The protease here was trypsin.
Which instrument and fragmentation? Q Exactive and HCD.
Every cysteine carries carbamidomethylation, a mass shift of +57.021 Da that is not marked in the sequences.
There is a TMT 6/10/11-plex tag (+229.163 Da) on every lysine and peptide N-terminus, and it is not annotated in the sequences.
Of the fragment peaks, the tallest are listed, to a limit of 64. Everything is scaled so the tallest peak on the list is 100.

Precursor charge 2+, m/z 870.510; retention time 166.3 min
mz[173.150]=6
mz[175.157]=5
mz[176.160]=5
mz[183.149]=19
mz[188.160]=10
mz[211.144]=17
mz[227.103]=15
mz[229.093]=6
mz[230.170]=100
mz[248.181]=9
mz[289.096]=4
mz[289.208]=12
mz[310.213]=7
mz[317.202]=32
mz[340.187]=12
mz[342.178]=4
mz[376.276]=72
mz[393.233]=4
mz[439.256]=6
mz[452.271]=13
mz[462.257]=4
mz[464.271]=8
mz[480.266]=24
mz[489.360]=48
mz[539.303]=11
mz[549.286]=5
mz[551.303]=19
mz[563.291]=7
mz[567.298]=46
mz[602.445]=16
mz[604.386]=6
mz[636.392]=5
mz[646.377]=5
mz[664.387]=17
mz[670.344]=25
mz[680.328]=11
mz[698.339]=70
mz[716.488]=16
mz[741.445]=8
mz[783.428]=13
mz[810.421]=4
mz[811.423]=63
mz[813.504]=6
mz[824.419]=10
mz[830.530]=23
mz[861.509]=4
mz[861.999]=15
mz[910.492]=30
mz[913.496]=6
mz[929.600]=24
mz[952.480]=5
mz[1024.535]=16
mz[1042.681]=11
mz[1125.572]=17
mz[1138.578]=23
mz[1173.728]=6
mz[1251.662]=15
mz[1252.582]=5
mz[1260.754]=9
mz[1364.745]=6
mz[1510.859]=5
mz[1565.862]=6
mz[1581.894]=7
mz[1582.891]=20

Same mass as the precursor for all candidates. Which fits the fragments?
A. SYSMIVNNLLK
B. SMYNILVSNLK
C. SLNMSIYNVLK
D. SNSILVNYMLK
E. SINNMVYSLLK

A fits best. Matched b and y ion counts: 19 for A, 5 for B, 5 for C, 5 for D and 7 for E.

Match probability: 0.99
What each peak is: y1 (376.28), y2 (489.36), y3 (602.45), y4 (716.49), y5 (830.53), y6 (929.60), y7 (1042.68), y8 (1173.73), y9 (1260.75), b1 (317.20), b2 (480.27), b3 (567.30), b4 (698.34), b5 (811.42), b6 (910.49), b7 (1024.54), b8 (1138.58), b9 (1251.66), b10 (1364.75), y5-17 (813.50), b2-18 (462.26), b3-18 (549.29), b4-18 (680.33), a1 (289.21), a2 (452.27), a3 (539.30), a4 (670.34), a5 (783.43), prec-18^2 (861.51), prec-17^2 (862.00), int(NN) (229.09), int(NNL) (342.18), tag ion (230.17)